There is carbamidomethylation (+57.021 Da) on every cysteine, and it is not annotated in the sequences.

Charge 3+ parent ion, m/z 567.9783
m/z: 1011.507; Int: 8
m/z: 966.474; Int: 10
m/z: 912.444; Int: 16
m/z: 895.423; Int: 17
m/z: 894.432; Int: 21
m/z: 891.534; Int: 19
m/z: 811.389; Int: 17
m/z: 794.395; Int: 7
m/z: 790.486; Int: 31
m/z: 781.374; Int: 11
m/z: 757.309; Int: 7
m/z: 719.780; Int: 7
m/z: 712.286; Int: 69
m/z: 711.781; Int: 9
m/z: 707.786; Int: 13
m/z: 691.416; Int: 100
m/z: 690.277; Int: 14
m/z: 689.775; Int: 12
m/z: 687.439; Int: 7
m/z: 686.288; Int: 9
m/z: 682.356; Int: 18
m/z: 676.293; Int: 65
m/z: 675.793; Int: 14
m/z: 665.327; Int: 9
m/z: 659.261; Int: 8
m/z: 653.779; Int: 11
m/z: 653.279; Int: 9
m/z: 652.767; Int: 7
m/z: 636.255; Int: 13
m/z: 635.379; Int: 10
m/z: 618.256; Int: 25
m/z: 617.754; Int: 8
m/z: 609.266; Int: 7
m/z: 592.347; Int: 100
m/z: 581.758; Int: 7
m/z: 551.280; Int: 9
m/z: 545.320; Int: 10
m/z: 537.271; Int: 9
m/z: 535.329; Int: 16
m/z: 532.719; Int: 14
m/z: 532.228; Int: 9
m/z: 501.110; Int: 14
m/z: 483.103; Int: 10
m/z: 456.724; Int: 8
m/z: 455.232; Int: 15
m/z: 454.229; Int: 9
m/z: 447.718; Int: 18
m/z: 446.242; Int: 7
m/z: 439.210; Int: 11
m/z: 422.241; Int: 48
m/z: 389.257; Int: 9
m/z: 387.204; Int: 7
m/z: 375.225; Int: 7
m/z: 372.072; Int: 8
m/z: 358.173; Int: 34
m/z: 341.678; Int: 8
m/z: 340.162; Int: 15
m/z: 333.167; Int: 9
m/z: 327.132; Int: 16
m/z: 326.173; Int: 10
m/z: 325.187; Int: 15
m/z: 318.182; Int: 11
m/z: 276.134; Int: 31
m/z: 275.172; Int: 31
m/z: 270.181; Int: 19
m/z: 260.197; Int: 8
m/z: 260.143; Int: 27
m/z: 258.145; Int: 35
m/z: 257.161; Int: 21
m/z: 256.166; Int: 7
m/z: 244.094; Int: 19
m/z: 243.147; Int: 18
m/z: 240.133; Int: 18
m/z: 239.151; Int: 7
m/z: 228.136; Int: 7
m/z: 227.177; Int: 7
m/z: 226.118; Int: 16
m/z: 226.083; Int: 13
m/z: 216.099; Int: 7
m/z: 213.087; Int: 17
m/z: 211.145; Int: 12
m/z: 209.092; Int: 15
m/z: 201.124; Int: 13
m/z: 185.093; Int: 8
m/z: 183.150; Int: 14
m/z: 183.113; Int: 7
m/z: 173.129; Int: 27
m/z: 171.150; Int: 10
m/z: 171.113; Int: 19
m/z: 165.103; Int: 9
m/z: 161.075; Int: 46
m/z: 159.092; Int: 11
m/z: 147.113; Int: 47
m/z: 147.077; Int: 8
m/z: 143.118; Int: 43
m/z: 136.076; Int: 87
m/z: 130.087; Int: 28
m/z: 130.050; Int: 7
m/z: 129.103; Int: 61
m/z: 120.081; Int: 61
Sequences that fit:
#1 NKDPLNETVVGLFQK (very high, 99%)
Formula: C76H124N20O24; Calculated mass: 1700.9097 Da; Precursor mass error: +2.0 ppm; Share of listed intensity explained: 61%; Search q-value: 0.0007; Measured neutral mass: 1700.913 Da; Order taken from the database: N1-K2, L5-N6
Peak annotations: 592.347 is y5, 691.416 is y6, 120.081 is F immonium, 129.103 is y1-18, 422.241 is y3, 147.113 is y1, 143.118 is int(GL-28), 258.145 is y2-17, 358.173 is b3, 275.172 is y2, 276.134 is int(FQ), 790.486 is y7, 130.087 is y1-17, 173.129 is int(TV-28), 257.161 is y2-18, 894.432 is b8-18, 171.113 is int(GL), 891.534 is y8, 270.181 is int(VGL), 244.094 is int(NE), 682.356 is b6, 447.718 is b8-18^2, 243.147 is b2, 895.423 is b8-17, 811.389 is b7, 213.087 is int(DP), 226.118 is b2-17, 535.329 is y4, 912.444 is b8, 340.162 is b3-18, 325.187 is int(PLN), 455.232 is b4, 183.150 is int(PL-28), 201.124 is int(TV), 226.083 is int(NE-18), 211.145 is int(PL), 318.182 is int(GLF), 326.173 is int(DPL), 551.280 is b5-17, 665.327 is b6-17, 454.229 is int(PLNE), 333.167 is b6-17^2, 185.093 is int(DP-28), 456.724 is b8^2, 1011.507 is b9, 341.678 is b6^2, 216.099 is int(NE-28), 228.136 is int(LN), 183.113 is int(TV-18), 446.242 is int(GLFQ), 256.166 is int(VVG)

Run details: Experimental condition: organism: Leucoraja erinacea (little skate); material: ampullae of Lorenzini hydrogel; extract: tryptic digest, MCX solid phase extraction. The protease here was trypsin. Fragmented by HCD.